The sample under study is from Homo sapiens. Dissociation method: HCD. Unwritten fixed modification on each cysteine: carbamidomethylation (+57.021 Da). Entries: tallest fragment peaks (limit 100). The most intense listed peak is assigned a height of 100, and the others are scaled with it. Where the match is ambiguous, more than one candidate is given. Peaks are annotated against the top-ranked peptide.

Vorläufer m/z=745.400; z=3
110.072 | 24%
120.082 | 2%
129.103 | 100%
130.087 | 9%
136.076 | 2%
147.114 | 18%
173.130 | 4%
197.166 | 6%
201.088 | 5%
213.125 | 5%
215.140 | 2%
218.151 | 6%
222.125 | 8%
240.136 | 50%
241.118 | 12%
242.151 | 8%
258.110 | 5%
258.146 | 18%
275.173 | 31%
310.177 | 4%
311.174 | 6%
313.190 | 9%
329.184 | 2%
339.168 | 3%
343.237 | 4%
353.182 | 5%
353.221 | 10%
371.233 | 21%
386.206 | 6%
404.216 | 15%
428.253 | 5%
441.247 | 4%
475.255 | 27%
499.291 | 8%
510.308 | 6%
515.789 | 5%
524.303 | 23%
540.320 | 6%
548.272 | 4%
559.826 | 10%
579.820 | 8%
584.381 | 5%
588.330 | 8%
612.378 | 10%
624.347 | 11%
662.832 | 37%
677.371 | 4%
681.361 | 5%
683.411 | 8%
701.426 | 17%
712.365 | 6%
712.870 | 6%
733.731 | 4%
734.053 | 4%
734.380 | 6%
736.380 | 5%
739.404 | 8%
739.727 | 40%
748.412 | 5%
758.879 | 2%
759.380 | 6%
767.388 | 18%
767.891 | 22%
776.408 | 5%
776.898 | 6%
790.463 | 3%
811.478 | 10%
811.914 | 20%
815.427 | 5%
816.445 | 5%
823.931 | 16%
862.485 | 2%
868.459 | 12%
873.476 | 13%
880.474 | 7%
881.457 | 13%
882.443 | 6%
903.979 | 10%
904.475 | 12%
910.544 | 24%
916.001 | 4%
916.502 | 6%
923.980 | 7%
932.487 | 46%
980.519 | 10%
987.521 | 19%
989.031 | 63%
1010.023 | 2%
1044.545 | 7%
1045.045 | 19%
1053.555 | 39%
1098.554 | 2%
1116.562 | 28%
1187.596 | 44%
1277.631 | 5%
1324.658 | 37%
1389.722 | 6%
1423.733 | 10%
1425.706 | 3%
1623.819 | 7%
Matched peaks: 147.114: y1 | 218.151: y2 | 275.173: y3 | 404.216: y4 | 475.255: y5 | 588.330: y6 | 701.426: y7 | 816.445: y8 | 873.476: y9 | 987.521: y10 | 1116.562: y11 | 1187.596: y12 | 1324.658: y13 | 662.832: y13++ | 1423.733: y14 | 712.365: y14++ | 776.408: y15++ | 811.914: y16++ | 868.459: y17++ | 903.979: y18++ | 932.487: y19++ | 989.031: y20++ | 1053.555: y21++ | 258.146: b2 | 371.233: b3 | 428.253: b4 | 499.291: b5 | 612.378: b6 | 683.411: b7 | 811.478: b8 | 910.544: b9 | 524.303: b10++ | 559.826: b11++ | 624.347: b12++ | 681.361: b13++ | 767.388: b15++ | 823.931: b16++ | 880.474: b17++ | 916.001: b18++ | 980.519: b19++ | 1044.545: b21++ | 129.103: y1-H2O | 130.087: y1-NH3 | 386.206: y4-H2O | 1098.554: y11-H2O | 767.891: y15-NH3++ | 923.980: y19-NH3++ | 1045.045: y21-NH3++ | 240.136: b2-H2O | 241.118: b2-NH3 | 353.221: b3-H2O | 515.789: b10-NH3++ | 758.879: b15-NH3++ | 815.427: b16-NH3++ | 343.237: a3 | 584.381: a6 | 739.404: prec-H2O+++ | 739.727: prec-NH3+++ | 201.088: int AE | 242.151: int IGA | 258.110: int AEG | 313.190: int IAQ | 110.072: imm. H | 712.870: y14++ 13C | 904.475: y18++ 13C | 916.502: b18++ 13C
Top candidate: KEIGAIAQVHAENGDLIAEGAK, 99%
PTMs: none; Calculated monoisotopic mass: 2233.1703 Da; Backbone bonds with an ion: 21 of 21; Source protein: Dihydropyrimidinase (DPYS, Q14117); Residues: 183-204; Species: Homo sapiens